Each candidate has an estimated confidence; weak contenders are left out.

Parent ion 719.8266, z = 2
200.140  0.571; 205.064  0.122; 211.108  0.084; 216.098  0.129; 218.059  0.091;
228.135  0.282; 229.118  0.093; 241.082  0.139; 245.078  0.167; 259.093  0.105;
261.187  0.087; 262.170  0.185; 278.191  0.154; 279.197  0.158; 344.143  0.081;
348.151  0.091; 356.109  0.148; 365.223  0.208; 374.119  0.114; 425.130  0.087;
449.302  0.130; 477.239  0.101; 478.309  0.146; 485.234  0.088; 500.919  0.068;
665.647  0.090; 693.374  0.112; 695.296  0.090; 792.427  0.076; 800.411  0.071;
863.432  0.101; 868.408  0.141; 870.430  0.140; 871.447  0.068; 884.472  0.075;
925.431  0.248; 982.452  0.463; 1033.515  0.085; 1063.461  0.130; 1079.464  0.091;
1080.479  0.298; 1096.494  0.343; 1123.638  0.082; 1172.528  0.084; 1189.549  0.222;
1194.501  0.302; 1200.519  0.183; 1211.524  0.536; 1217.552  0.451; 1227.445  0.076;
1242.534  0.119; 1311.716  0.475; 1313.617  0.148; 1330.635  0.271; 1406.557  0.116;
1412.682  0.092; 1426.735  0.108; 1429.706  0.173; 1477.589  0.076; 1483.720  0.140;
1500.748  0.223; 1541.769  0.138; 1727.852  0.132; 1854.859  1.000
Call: NLDNGGFY(ph)ISPR(+6)
Certainty: 98%
Could also be: none
PTMs: phosphorylation on Y8 and a heavy SILAC label on R12 | Formula: C54[13C]6H90N17O22P | Error: +0.1 ppm | Explained intensity: 31% | Backbone bonds with an ion: 8 of 11 | Protein match: Tyrosine-protein kinase Lck (LCK, P06239) | Protein's organism: Homo sapiens | Order not fixed by the main ion series: N1-L2, F7-Y8, P11-R12
Ions assigned: y2 +PR(+6) at 278.191, y3 +S at 365.223, y4 +I at 478.309, y6 +FY(ph) at 868.408, y7 +G at 925.431, y8 +G at 982.452, y9 +N at 1096.494, y10 +D at 1211.524, b2 +NL at 228.135, y9-NH3 at 1079.464, y10-NH3 at 1194.501, b2-NH3 at 211.108, a2 at 200.140

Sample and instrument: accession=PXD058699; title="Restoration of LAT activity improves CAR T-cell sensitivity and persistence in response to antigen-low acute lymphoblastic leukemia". Sampled organism(s): Homo sapiens. The protease here was trypsin. Acquisition was done on Q Exactive HF-X. Peaks come from MaxQuant's processed lists, in which most multiply charged fragments are given as 1+.